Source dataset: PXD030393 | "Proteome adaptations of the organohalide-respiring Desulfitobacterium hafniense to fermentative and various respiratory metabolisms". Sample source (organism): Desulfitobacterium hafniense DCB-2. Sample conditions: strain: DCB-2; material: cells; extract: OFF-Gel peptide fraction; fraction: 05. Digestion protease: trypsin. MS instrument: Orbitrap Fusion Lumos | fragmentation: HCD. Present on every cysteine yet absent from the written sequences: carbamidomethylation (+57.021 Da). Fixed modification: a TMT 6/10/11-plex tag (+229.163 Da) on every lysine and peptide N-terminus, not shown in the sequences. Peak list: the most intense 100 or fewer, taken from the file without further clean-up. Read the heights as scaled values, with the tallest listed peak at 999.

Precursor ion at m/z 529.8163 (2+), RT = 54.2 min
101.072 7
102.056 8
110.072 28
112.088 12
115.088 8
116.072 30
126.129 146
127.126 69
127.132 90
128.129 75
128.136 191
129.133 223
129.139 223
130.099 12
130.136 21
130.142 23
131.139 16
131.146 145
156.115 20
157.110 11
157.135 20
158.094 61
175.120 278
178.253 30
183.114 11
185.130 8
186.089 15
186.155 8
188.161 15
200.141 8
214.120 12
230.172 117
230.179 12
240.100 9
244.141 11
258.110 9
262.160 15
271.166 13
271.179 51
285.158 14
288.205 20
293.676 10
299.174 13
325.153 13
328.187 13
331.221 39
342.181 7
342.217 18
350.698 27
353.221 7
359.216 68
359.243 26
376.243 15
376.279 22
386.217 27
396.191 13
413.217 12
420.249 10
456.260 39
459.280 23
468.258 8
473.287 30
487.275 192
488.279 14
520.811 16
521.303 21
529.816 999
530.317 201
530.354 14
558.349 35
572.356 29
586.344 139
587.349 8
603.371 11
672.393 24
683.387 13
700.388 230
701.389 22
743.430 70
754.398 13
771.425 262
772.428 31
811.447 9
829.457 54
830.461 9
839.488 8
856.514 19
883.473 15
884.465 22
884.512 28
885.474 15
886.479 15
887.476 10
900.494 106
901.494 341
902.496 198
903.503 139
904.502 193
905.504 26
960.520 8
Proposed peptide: EQVNAIR, probability 99%
Calculated monoisotopic mass: 1057.6083 Da
Mass error: +9.2 ppm
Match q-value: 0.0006
Source protein: Flagellar motor switch protein FliM (Dhaf_4143, B8FTQ9)
Protein's organism: Desulfitobacterium hafniense
Neutral mass: 1057.618 Da
Peak assignments: y1 (175.120) | y2 (288.205) | y3 (359.243) | y4 (473.287) | y5 (572.356) | b1 (359.216) | b2 (487.275) | b3 (586.344) | b4 (700.388) | b5 (771.425) | b6 (884.512) | y1-H2O (157.110) | y1-NH3 (158.094) | y2-NH3 (271.179) | y3-NH3 (342.217) | y4-NH3 (456.260) | y6-NH3 (683.387) | b5-NH3 (754.398) | a1 (331.221) | a2 (459.280) | a3 (558.349) | a4 (672.393) | a5 (743.430) | a6 (856.514) | precursor-H2O²⁺ (520.811) | precursor-NH3²⁺ (521.303) | precursor²⁺ (529.816) | AI-CO internal (157.135) | AI internal (185.130) | NA internal (186.089) | VN internal (214.120) | VNA internal (285.158) | NAI internal (299.174) | QVN internal (342.181) | QVNA internal (413.217) | Imm-Q (101.072) | Imm-E (102.056) | Imm-R-NH3 (112.088) | intact tag (230.172) | tag reporter (126.129) | tag reporter (127.126) | tag reporter (127.132) | tag reporter (128.129) | tag reporter (128.136) | tag reporter (129.133) | tag reporter (129.139) | tag reporter (130.136) | tag reporter (130.142) | tag reporter (131.139) | tag reporter (131.146) | b2 isotope (488.279) | precursor²⁺ isotope (530.317) | b3 isotope (587.349) | b4 isotope (701.389) | b5 isotope (772.428)